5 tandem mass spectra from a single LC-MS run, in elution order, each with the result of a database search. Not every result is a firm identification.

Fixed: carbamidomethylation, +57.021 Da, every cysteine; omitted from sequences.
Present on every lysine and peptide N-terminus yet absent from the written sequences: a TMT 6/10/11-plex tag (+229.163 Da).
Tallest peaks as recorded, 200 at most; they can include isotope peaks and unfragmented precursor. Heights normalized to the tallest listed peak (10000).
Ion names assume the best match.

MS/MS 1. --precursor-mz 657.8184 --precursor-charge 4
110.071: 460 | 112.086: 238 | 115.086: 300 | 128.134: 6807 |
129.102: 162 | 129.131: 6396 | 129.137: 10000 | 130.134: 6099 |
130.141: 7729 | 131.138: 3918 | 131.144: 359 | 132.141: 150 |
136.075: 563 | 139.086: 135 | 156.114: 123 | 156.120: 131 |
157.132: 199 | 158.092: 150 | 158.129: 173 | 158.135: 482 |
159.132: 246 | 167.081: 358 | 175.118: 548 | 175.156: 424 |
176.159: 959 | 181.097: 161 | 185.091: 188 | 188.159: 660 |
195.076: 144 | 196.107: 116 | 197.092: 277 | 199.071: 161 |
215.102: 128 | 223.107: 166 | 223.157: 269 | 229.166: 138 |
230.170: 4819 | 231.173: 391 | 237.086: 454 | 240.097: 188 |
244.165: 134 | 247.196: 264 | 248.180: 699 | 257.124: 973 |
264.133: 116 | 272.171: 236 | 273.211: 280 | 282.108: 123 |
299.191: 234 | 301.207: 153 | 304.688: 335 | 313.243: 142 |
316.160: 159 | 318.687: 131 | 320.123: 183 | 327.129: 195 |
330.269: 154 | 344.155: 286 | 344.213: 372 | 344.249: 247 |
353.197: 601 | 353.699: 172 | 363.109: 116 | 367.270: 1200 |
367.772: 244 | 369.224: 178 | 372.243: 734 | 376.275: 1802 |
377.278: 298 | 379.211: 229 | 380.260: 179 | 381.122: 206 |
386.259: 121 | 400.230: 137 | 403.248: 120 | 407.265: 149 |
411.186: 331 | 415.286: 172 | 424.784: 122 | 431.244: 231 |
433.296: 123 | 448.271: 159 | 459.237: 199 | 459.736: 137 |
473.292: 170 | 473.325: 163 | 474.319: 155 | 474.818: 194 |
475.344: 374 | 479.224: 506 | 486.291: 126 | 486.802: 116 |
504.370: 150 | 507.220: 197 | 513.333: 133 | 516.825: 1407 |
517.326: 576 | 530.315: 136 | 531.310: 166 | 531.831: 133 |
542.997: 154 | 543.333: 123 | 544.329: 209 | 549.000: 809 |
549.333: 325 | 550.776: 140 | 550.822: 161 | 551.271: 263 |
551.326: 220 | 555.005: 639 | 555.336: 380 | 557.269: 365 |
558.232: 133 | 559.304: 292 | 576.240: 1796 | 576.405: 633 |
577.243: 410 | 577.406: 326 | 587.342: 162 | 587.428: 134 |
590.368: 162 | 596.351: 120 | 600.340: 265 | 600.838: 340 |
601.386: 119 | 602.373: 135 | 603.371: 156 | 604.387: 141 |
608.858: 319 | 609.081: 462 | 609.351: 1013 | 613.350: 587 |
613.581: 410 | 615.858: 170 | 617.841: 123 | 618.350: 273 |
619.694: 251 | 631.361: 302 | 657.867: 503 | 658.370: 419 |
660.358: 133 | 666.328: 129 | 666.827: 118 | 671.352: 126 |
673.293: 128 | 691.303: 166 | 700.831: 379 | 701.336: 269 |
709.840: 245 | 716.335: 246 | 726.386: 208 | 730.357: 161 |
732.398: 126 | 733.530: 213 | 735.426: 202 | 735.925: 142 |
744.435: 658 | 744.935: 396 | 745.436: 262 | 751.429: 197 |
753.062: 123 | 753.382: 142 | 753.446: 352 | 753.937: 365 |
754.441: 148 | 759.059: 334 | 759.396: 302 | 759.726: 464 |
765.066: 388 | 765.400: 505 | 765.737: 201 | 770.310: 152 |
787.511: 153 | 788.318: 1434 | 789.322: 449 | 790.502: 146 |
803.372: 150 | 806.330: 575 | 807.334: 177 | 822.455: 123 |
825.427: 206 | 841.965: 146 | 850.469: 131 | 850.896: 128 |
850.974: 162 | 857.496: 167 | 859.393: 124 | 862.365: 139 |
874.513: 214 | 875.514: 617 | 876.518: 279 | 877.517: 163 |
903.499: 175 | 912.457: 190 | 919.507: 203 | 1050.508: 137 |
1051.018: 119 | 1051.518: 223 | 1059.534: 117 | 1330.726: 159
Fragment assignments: none
Proposed sequence: unknown

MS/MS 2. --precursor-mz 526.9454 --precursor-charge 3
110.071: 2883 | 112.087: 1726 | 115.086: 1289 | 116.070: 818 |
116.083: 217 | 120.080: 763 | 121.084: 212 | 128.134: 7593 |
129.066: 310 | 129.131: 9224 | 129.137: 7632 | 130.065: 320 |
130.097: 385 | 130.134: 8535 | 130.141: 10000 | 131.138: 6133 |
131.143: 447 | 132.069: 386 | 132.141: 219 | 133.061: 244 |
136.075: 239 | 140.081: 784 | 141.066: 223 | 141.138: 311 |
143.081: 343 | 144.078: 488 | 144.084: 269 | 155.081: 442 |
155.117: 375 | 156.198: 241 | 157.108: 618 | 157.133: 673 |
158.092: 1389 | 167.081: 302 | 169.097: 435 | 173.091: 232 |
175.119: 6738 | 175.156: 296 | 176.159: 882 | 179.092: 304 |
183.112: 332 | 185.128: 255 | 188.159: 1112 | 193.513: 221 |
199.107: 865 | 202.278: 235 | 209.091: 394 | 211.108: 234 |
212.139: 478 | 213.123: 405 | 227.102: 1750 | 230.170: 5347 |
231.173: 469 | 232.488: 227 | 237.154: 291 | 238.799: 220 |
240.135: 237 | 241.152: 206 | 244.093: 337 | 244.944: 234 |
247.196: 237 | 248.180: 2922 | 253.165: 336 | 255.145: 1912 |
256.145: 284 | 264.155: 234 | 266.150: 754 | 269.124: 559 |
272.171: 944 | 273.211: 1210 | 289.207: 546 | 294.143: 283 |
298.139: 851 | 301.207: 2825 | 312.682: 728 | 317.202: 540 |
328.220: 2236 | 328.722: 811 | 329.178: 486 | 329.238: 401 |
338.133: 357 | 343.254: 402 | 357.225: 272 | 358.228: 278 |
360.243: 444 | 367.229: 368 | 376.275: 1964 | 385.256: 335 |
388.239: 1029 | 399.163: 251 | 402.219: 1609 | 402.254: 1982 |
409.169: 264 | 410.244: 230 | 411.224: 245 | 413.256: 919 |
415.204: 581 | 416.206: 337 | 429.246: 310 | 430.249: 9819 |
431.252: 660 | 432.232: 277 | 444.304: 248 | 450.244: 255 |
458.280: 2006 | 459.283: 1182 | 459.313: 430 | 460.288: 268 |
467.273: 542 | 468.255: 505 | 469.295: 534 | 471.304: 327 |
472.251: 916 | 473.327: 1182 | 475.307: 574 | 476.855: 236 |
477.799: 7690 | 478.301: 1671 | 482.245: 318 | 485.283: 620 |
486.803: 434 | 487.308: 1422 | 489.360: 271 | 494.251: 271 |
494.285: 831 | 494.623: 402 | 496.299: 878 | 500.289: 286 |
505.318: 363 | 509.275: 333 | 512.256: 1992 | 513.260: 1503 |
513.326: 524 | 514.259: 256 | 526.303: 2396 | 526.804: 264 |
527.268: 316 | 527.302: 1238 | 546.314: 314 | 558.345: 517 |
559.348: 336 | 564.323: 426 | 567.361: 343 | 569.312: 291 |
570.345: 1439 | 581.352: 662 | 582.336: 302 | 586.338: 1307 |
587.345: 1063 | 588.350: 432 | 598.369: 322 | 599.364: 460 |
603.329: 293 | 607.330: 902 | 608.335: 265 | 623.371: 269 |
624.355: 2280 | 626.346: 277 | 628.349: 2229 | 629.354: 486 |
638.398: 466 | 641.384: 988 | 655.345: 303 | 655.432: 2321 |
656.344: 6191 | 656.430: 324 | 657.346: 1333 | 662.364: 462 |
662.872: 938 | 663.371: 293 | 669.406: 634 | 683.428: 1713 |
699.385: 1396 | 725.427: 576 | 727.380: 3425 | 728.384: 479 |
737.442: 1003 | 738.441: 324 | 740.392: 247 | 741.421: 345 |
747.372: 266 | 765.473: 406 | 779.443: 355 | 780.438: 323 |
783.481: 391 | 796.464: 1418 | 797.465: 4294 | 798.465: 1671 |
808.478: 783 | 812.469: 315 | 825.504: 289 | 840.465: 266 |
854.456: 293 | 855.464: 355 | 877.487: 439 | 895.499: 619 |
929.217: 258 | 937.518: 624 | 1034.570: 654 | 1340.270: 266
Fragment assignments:
175.119: y1
444.304: y3
301.207: b1
430.249: b2
656.344: b4
727.380: b5
840.465: b6
157.108: y1-H2O
158.092: y1-NH3
513.326: y4-H3PO4
641.384: y5-H3PO4
825.504: y7-H3PO4
413.256: y7-H3PO4²⁺
273.211: a1
402.254: a2
628.349: a4
699.385: a5
812.469: a6
494.285: precursor-H3PO4³⁺
298.139: internal PEA
411.224: internal PEAL
112.087: imm. R-NH3
230.170: cleaved tag
128.134: reporter ion
129.131: reporter ion
129.137: reporter ion
130.134: reporter ion
130.141: reporter ion
131.138: reporter ion
131.143: reporter ion
132.141: reporter ion M+1
231.173: cleaved tag M+1
431.252: b2 M+1
494.623: precursor-H3PO4³⁺ M+1
629.354: a4 M+1
657.346: b4 M+1
728.384: b5 M+1
Proposed sequence: AEPEALQS(+79.97)LRR - strong, 90%

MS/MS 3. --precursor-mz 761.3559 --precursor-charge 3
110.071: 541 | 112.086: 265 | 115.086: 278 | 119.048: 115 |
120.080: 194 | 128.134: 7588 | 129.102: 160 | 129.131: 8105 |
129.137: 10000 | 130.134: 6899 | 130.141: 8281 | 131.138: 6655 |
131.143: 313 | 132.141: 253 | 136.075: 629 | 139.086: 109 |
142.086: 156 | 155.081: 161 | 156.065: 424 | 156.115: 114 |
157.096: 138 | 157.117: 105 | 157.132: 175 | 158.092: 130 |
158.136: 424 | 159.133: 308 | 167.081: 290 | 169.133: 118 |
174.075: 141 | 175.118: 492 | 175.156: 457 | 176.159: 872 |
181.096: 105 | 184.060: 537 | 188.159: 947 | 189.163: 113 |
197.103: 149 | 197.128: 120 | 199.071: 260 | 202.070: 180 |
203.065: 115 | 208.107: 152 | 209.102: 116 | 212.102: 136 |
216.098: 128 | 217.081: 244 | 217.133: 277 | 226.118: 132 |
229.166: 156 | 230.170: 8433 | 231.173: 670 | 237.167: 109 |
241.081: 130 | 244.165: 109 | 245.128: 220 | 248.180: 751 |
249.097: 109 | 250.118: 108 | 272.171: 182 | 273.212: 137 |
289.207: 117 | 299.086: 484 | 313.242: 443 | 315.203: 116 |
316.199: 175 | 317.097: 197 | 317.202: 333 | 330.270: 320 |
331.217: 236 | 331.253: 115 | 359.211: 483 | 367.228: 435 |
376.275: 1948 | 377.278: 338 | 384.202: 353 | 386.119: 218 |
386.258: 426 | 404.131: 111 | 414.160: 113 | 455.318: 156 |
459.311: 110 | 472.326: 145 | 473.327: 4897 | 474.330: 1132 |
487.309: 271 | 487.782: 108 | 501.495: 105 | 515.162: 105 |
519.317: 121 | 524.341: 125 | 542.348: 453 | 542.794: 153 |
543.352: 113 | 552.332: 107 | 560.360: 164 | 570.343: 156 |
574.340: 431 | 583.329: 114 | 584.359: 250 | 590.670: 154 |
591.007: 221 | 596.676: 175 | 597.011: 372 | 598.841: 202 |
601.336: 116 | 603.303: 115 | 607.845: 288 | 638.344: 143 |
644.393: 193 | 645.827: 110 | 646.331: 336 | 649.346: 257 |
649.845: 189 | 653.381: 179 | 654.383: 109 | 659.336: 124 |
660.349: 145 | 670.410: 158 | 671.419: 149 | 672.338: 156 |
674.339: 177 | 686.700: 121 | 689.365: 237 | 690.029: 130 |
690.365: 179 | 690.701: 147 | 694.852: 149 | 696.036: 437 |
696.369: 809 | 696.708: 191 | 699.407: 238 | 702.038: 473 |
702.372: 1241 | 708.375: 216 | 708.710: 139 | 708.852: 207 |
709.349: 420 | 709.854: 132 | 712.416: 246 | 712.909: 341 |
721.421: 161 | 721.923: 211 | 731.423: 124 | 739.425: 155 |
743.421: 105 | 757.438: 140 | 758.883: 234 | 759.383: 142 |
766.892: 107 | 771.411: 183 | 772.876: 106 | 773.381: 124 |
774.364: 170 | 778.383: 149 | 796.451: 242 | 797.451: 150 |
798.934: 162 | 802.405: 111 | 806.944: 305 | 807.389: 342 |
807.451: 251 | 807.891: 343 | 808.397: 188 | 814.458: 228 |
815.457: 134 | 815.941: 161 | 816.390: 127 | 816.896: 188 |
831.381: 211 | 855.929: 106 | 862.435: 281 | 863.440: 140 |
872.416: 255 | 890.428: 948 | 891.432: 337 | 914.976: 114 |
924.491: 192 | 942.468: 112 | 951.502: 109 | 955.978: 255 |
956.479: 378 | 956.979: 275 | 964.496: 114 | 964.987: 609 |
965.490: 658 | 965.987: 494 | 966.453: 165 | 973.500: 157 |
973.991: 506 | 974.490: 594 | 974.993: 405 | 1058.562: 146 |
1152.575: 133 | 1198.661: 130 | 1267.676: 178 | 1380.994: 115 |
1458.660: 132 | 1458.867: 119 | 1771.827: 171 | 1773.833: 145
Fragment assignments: none
Proposed sequence: unknown

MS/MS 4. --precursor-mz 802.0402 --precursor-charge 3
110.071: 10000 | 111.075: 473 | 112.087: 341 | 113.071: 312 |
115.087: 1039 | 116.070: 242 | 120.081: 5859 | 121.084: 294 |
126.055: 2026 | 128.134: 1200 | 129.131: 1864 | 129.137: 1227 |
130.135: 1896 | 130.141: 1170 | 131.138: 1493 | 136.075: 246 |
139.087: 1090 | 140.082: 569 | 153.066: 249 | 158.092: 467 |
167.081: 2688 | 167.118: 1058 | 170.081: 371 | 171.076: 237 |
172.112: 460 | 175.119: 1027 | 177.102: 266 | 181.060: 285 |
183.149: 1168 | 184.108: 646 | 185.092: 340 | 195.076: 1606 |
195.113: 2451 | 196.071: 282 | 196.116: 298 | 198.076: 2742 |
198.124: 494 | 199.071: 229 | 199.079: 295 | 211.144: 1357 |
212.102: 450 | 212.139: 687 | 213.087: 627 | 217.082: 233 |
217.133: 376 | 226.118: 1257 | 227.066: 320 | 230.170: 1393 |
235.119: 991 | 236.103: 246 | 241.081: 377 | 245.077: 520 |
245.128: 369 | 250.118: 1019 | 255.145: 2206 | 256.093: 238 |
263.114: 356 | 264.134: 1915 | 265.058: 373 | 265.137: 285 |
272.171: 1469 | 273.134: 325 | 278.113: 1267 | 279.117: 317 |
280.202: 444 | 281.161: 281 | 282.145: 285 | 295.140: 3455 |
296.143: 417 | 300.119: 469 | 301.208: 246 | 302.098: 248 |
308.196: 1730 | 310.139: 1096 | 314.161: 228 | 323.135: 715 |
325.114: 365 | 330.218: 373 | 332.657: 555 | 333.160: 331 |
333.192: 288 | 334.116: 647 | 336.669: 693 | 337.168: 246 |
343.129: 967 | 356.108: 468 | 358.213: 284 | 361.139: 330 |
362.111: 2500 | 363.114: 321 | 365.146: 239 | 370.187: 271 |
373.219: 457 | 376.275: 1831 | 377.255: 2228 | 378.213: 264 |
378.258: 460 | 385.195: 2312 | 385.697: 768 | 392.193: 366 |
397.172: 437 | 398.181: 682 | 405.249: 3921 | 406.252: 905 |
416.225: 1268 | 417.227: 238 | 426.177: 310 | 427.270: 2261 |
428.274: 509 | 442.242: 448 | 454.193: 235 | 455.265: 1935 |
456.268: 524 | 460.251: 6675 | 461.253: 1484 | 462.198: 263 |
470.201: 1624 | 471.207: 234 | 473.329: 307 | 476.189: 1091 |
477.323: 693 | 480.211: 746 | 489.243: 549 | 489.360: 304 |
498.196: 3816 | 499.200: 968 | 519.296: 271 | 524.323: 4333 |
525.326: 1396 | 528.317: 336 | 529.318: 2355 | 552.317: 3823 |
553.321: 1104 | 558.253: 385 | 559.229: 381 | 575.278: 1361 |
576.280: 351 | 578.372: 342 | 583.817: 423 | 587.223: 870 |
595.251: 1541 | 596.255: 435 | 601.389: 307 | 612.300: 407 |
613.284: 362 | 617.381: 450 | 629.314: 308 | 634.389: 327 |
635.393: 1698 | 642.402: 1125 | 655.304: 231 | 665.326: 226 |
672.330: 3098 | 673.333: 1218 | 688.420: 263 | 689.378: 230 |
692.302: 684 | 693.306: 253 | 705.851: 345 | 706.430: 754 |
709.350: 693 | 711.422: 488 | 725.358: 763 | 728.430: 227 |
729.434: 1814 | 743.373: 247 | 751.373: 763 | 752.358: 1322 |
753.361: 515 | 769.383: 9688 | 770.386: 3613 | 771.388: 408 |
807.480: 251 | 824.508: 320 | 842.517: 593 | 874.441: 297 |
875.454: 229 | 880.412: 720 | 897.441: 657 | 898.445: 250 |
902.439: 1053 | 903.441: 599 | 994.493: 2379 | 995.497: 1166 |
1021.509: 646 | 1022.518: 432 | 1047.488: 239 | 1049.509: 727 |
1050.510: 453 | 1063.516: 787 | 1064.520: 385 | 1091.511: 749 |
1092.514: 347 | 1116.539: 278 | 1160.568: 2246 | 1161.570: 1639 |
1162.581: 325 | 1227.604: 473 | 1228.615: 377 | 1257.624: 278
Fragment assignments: none
Proposed sequence: not identified

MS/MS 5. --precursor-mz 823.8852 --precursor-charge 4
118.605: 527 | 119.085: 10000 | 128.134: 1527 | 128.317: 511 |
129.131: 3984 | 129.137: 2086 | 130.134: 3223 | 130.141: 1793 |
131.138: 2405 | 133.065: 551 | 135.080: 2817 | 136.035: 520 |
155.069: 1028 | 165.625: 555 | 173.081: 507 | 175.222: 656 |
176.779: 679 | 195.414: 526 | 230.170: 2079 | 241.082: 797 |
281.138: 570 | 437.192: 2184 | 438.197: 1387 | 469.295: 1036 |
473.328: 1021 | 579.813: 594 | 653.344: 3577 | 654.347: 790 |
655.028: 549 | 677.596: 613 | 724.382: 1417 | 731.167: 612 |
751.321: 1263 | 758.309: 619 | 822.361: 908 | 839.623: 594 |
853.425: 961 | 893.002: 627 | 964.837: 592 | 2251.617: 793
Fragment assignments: none
Proposed sequence: unassigned

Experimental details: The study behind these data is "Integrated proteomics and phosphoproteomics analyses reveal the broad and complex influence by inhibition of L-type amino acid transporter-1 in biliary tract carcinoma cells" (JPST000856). The origin of the sample is Homo sapiens. Conditions of this sample: strain: KKU-100; material: biliary tract cancer cells; extract: IMAC phosphopeptide enrichment. Digestion was done with trypsin. Instrument used: Q Exactive.